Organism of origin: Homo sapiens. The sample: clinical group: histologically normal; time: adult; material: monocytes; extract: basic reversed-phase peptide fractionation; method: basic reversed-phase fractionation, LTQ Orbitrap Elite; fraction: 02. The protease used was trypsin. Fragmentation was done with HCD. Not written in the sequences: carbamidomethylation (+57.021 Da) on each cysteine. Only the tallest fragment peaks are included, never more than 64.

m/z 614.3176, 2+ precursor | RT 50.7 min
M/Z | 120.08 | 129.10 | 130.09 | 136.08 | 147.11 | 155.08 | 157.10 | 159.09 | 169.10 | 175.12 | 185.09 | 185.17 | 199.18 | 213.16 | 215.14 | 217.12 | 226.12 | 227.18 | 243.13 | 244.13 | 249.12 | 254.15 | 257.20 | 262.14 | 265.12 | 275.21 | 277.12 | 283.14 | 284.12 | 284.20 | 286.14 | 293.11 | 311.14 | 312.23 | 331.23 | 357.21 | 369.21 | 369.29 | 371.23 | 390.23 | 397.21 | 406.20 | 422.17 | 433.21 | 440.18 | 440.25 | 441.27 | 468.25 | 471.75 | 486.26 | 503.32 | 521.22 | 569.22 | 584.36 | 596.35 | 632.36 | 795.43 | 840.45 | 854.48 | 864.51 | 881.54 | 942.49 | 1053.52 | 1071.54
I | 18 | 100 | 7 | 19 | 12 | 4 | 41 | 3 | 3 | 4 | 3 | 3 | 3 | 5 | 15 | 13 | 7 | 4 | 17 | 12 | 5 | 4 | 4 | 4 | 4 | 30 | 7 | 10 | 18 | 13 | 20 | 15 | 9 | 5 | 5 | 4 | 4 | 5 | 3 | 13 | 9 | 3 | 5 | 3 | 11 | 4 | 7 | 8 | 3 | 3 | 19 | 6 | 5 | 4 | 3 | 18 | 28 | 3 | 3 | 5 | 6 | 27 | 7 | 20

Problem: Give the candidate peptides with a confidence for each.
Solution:
#1 (+43.01)-IEFYELDKK, near certain, 99%

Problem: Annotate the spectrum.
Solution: a_1 at 129.10 | b_1 at 157.10 | y_2 at 275.21 | y_6 at 795.43 | y_7 at 942.49 | y_8 at 1071.54 | b_2 at 286.14 | imm. Y at 136.08 | y_4 at 503.32 | imm. F at 120.08 | y_5 at 632.36 | int(EL) at 243.13 | int(YE) at 293.11 | int(EL-CO) at 215.14 | y_3 at 390.23 | y_1 at 147.11 | int(DK) at 244.13 | int(EFY) at 440.18 | int(FY-CO) at 283.14 | int(FY) at 311.14 | y_8-H2O at 1053.52 | int(EF) at 277.12 | y_1-NH3 at 130.09 | int(YELD) at 521.22 | int(EF-CO) at 249.12 | int(EFY-H2O) at 422.17 | int(EFYE) at 569.22 | int(YE-CO) at 265.12 | int(LDK) at 357.21 | y_2-H2O at 257.20 | int(YEL) at 406.20 | b_3 at 433.21 | int(ELDK) at 486.26 | y_7(2+) at 471.75

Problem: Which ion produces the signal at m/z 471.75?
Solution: It is y_7(2+) at m/z 471.75: the last 7 residues (FYELDKK), charge 2+.

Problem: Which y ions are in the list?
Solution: y1, y2, y3, y4, y5, y6, y7 and y8.

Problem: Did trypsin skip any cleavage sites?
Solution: Yes, 1: after K8.

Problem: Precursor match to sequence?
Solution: Referenced to the computed m/z of 614.3164, the error is +1.9 ppm.